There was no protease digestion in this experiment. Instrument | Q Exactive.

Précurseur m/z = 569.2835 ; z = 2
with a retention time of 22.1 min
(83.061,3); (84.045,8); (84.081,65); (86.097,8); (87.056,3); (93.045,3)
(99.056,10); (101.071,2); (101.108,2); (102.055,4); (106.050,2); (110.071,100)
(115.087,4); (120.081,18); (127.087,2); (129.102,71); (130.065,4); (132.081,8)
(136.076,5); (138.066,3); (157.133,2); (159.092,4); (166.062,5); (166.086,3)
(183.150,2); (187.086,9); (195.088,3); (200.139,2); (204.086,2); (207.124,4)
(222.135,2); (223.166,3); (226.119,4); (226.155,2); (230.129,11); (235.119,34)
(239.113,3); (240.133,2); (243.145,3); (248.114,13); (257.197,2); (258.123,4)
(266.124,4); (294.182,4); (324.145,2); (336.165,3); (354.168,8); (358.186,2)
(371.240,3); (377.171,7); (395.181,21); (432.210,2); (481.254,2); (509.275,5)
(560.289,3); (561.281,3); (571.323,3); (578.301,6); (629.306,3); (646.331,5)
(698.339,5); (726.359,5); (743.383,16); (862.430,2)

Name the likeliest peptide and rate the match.
1) AWHPHTNKF (confidence 99%)

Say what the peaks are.
y(1) (166.086) | y(2) (294.182) | y(4) (509.275) | y(5) (646.331) | y(6) (743.383) | b(2) (258.123) | b(3) (395.181) | b(5) (629.306) | y(6)-NH3 (726.359) | y(7)-H2O (862.430) | y(7)-NH3++ (432.210) | b(3)-H2O (377.171) | a(2) (230.129) | int(PHT) (336.165) | int(HTNK) (481.254) | int(PHTNK) (578.301) | imm. K-NH3 (84.081) | imm. N (87.056) | imm. K (101.108) | imm. H (110.071) | imm. F (120.081) | imm. W (159.092)

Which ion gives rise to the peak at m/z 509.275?
The peak at m/z 509.275 is assigned to y(4), which represents the last 4 residues (TNKF), charge 1+.